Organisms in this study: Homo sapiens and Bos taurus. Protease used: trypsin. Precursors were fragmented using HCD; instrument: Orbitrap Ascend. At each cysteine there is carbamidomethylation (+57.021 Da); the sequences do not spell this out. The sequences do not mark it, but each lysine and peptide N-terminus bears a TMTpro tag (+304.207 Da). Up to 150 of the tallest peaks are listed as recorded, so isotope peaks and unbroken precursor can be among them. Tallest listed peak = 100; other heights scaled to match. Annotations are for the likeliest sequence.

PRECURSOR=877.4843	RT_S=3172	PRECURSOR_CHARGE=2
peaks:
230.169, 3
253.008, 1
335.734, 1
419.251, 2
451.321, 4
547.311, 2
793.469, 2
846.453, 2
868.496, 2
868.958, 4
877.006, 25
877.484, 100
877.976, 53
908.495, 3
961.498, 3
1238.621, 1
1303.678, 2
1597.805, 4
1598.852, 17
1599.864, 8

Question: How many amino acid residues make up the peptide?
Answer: Length: 9 residues.

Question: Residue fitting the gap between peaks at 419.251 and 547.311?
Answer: Delta = 128.060; match: glutamine (Q) (residue mass 128.059).

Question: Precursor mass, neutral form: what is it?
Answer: Computed: 1752.954 Da. Method: (m/z − 1.00728) × 2.

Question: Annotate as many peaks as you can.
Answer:
451.32	y1+
793.47	y4+
908.50	y5+
419.25	b1+
547.31	b2+
961.50	b5+
868.96	prec-NH3++
877.48	prec++

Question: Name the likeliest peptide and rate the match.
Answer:
  NQWIDNVEK 0.99

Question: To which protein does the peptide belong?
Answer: Vinculin (VCL, P18206, Homo sapiens), residues 700 to 708; it is shared, with other genes numbering 1.

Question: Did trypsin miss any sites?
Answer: None present.

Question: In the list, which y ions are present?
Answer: y1, y4 and y5.

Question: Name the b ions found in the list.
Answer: b1, b2 and b5.